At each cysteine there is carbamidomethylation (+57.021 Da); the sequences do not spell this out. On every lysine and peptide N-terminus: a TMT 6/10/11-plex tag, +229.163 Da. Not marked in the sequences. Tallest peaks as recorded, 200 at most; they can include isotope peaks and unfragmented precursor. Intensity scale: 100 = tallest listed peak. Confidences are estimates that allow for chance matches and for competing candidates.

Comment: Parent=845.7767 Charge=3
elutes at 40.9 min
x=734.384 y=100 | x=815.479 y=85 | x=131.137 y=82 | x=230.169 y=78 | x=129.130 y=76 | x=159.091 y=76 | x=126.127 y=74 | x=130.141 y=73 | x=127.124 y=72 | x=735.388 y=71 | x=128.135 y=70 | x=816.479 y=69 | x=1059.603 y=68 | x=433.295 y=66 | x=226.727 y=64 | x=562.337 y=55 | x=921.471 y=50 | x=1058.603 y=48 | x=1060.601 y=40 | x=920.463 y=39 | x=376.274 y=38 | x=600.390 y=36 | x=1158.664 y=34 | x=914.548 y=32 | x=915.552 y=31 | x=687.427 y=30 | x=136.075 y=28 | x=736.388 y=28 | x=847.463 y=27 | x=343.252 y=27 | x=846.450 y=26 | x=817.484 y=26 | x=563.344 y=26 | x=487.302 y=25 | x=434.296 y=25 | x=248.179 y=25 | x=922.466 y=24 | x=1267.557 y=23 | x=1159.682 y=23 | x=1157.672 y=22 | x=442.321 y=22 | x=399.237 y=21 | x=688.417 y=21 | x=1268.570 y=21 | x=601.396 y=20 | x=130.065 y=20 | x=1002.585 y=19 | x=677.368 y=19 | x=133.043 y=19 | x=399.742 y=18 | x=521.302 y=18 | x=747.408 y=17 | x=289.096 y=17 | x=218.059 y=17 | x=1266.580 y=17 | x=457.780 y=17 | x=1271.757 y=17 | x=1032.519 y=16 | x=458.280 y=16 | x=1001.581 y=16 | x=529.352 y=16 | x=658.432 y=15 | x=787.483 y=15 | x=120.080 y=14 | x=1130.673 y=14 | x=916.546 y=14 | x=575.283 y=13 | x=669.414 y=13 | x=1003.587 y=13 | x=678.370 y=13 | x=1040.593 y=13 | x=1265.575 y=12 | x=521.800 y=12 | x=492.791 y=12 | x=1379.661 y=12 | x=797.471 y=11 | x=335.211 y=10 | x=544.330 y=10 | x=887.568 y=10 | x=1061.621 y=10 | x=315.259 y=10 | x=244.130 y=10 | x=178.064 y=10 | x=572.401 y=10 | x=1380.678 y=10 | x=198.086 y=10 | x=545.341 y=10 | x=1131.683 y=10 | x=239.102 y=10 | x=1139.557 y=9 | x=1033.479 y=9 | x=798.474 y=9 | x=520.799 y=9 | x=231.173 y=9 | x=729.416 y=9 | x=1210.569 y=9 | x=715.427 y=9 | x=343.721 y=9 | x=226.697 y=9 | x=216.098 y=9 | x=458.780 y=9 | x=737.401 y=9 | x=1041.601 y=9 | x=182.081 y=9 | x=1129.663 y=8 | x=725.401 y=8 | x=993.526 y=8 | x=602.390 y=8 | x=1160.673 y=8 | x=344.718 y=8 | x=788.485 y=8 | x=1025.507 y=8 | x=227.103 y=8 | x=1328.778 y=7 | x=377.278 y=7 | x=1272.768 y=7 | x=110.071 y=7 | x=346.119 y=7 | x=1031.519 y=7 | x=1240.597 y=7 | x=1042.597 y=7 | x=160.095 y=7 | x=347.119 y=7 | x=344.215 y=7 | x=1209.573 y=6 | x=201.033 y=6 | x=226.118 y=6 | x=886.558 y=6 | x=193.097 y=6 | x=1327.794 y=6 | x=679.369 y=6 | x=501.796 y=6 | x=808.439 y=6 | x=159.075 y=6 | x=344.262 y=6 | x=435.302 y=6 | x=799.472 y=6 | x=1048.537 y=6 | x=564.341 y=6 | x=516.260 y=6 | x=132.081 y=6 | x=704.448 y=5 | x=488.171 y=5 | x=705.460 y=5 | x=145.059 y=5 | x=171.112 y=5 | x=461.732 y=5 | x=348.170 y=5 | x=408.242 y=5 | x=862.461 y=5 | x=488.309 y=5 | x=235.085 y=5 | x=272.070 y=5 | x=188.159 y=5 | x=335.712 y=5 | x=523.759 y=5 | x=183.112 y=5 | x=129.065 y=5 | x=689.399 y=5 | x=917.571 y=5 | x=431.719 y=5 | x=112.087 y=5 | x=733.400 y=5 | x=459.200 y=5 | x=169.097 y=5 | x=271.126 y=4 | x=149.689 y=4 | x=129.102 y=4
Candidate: IGSLSQVSGVLGCQWGDEGK (0.99)
Modified residues: only the fixed ones | Elemental formula: C104[13C]8H181N27[15N]2O35S | Error: -4.8 ppm | Matched intensity: 62% | Bonds covered: 17 of 19 | Taxon: Arabidopsis thaliana | Order taken from the database: G2-S3, G12-C13
Peak annotations:
376.27  y1
433.30  y2
562.34  y3
677.37  y4
734.38  y5
920.46  y6
1048.54  y7
1265.58  y9
343.25  b1
487.30  b3
600.39  b4
687.43  b5
815.48  b6
914.55  b7
1001.58  b8
1058.60  b9
1157.67  b10
544.33  y3-H2O
669.41  b5-H2O
797.47  b6-H2O
1040.59  b9-H2O
315.26  a1
572.40  a4
787.48  a6
886.56  a7
1129.66  a10
145.06  internal GS
171.11  internal LG
198.09  internal SQ-H2O
216.10  internal SQ
218.06  internal GC
226.12  internal VSG-H2O
244.13  internal VSG
289.10  internal CQ
346.12  internal GCQ
459.20  internal LGCQ
488.17  internal WGDE
133.04  imm C(cam)
159.09  imm W
230.17  intact tag
126.13  reporter ion
127.12  reporter ion
128.14  reporter ion
129.13  reporter ion
130.14  reporter ion
131.14  reporter ion
160.10  imm W+i
231.17  intact tag+i
344.26  b1+i
377.28  y1+i
434.30  y2+i
435.30  y2+2i
488.31  b3+i
563.34  y3+i
564.34  y3+2i
601.40  b4+i
602.39  b4+2i
678.37  y4+i
679.37  y4+2i
735.39  y5+i
736.39  y5+2i
737.40  y5+3i
788.49  a6+i
798.47  b6-H2O+i
799.47  b6-H2O+2i
816.48  b6+i
817.48  b6+2i
915.55  b7+i
916.55  b7+2i
1002.59  b8+i
1003.59  b8+2i
1041.60  b9-H2O+i
1042.60  b9-H2O+2i
1266.58  y9+i

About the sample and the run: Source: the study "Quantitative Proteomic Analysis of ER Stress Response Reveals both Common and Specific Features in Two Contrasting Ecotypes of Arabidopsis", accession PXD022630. Organism(s): Arabidopsis thaliana. Recorded for this sample: material: whole seedlings. The protein sample was treated with trypsin for digestion. Note that the data were acquired on Q Exactive with HCD fragmentation.